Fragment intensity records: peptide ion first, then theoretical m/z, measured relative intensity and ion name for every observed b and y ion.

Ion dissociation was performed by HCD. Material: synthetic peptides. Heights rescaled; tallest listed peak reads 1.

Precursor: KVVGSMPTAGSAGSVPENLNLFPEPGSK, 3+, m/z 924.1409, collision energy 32
-----
(1441.732 0.480) y13
(1344.679 0.030) y12
(1329.683 0.250) b15
(1312.655 0.070) b27^2
(1230.615 0.110) b14
(1215.637 0.090) y11
(1143.583 0.040) b13
(1101.594 0.050) y10
(1086.561 0.050) b12
(1015.524 0.090) b11
(1005.520 0.020) b21^2
(988.510 0.200) y9
(928.492 0.070) b10
(891.956 0.030) b19^2
(874.467 0.120) y8
(871.471 0.110) b9
(800.433 0.100) b8
(770.904 0.020) y14^2
(761.383 0.440) y7
(721.370 0.180) y13^2
(699.386 0.010) b7
(665.345 0.030) b15^2
(615.811 0.020) b14^2
(614.314 0.880) y6
(602.333 0.240) b6
(572.295 0.030) b13^2
(543.784 0.030) b12^2
(517.262 0.040) y5
(508.266 0.060) b11^2
(471.293 0.050) b5
(464.750 0.030) b10^2
(436.239 0.020) b9^2
(388.219 1.000) y4
(384.261 0.020) b4
(327.239 0.060) b3
(291.166 0.050) y3
(234.145 0.040) y2
(228.171 0.020) b2
(147.113 0.020) y1
-----

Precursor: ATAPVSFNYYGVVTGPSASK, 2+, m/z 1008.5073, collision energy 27
-----
(1772.885 0.060) y17
(1675.833 0.030) y16
(1576.764 0.280) y15
(1489.732 0.150) y14
(1369.679 0.020) b13
(1342.664 0.260) y13
(1270.610 0.020) b12
(1228.621 0.180) y12
(1114.520 0.020) b10
(1065.557 0.310) y11
(951.457 0.040) b9
(922.465 0.240) y18^2
(902.494 0.300) y10
(886.946 1.000) y17^2
(845.473 0.050) y9
(788.886 0.010) y15^2
(788.394 0.020) b8
(746.404 0.230) y8
(674.351 0.030) b7
(647.336 0.270) y7
(546.288 0.210) y6
(527.282 0.030) b6
(489.267 0.090) y5
(440.250 0.060) b5
(341.182 0.050) b4
(305.182 0.020) y3
(244.129 0.010) b3
(234.145 0.050) y2
(173.092 0.010) b2
(147.113 0.020) y1
-----

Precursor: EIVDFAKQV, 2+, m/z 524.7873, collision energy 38
-----
(931.488 0.040) b8
(806.441 0.160) y7
(803.430 0.030) b7
(707.372 0.370) y6
(592.345 0.270) y5
(445.277 0.410) y4
(374.240 0.900) y3
(342.202 0.030) b3
(246.145 0.530) y2
(243.134 1.000) b2
(118.086 0.290) y1
-----